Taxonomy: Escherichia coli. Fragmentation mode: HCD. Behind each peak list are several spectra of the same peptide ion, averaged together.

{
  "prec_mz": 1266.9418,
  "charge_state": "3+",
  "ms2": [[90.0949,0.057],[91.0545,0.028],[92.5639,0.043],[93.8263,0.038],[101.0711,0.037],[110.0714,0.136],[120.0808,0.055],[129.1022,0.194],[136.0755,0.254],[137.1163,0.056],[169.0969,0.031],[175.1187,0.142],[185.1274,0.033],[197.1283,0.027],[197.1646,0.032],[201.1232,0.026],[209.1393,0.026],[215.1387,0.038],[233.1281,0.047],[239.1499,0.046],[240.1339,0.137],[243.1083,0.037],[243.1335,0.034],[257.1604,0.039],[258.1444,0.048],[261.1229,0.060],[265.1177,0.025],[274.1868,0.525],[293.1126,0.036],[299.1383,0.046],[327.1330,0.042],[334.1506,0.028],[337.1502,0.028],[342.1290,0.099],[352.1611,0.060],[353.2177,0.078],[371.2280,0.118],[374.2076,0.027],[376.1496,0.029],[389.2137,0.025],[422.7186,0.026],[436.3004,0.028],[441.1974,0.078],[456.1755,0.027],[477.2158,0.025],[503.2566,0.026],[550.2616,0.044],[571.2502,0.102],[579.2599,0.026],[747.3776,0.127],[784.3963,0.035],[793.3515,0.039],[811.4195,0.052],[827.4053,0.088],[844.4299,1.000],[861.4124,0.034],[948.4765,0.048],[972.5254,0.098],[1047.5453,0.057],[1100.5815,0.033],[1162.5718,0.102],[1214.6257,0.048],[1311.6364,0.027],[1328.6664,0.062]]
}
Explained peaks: 175.1187 is y1 +R | 274.1868 is y2 +V | 389.2137 is y3 +D | 503.2566 is y4 +N | 747.3776 is y6 +PF | 844.4299 is y7 +P | 422.7186 is y7(2+) | 972.5254 is y8 +K | 1100.5815 is y9 +Q | 1214.6257 is y10 +N | 1328.6664 is y11 +N | 258.1444 is b2 +KE | 371.2280 is b3 +I | 811.4195 is b7 | 948.4765 is b8 +H | 1047.5453 is b9 +V | 1162.5718 is b10 +D | 257.1604 is y2-NH3 | 827.4053 is y7-NH3 | 1311.6364 is y11-NH3 | 240.1339 is b2-H2O | 353.2177 is b3-H2O | 861.4124 is b15-H2O(2+) | 215.1387 is internal EI-CO | 233.1281 is internal PY-CO | 243.1083 is internal NQ | 243.1335 is internal EI | 261.1229 is internal PY | 265.1177 is internal TY | 293.1126 is internal YE | 299.1383 is internal YY-CO | 327.1330 is internal YY | 342.1290 is internal PDE | 352.1611 is internal HVD | 374.2076 is internal PYL | 376.1496 is internal DPY | 441.1974 is internal PDEV | 456.1755 is internal YYE | 477.2158 is internal PYLC | 571.2502 is internal PPFND | 101.0711 is Imm-Q | 110.0714 is Imm-H | 120.0808 is Imm-F | 136.0755 is Imm-Y
Sequence: KEIPDEVHVDPYLCTYYYEINNQKPPFNDVR 99%
Mods: none
Elemental formula: C173H252N42O53S
Bonds covered: 16 of 30
From protein: Periplasmic oligopeptide-binding protein OppA (oppA, P23843)
Protein's organism: Escherichia coli